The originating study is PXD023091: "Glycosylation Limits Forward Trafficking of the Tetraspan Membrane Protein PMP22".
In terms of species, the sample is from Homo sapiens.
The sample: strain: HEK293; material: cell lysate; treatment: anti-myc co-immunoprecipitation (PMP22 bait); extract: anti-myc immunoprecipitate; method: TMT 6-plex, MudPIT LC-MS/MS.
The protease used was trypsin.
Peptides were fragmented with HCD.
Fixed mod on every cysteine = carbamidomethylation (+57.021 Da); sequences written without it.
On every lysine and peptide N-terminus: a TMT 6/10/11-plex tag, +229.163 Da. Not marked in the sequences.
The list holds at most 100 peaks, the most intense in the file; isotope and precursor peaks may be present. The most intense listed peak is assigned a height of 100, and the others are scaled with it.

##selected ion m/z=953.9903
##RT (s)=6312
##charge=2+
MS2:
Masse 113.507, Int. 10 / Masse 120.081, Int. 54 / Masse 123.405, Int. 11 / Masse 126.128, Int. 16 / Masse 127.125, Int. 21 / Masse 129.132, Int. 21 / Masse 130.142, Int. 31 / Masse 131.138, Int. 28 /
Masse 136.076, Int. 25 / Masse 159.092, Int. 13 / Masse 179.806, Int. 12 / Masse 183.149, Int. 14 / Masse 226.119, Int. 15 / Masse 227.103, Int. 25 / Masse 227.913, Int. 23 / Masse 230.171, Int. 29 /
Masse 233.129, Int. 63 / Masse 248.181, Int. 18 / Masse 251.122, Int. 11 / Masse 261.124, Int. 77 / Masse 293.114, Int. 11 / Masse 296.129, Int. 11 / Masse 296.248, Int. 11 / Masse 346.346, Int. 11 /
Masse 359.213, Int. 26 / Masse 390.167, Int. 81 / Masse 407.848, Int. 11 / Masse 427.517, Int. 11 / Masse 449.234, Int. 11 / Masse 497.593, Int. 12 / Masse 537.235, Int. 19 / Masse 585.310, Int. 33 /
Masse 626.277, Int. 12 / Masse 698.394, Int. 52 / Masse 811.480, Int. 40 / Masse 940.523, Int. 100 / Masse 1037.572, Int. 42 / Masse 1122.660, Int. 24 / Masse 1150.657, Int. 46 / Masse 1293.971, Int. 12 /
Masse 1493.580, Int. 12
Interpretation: EPELLEPIPYEFMA
Confidence: very strong
Modified residues: only the fixed ones
Chemical formula: C87[13C]4H136N15[15N]O26S
Intensity explained: 78%
Backbone bonds with an ion: 7 of 13
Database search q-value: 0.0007
Protein: Large ribosomal subunit protein eL21 (RPL21, P46778)
Precursor neutral mass: 1905.966 Da
Ion assignments: 120.081 -> imm(F), 126.128 -> reporter ion, 127.125 -> reporter ion, 129.132 -> reporter ion, 130.142 -> reporter ion, 131.138 -> reporter ion, 136.076 -> imm(Y), 227.103 -> internal-PE, 230.171 -> intact tag, 233.129 -> internal-PY-CO, 261.124 -> internal-PY, 293.114 -> internal-YE, 359.213 -> b1+, 390.167 -> internal-PYE, 537.235 -> internal-PYEF, 585.310 -> b3+, 698.394 -> b4+, 811.480 -> b5+, 940.523 -> b6+, 1037.572 -> b7+, 1122.660 -> a8+, 1150.657 -> b8+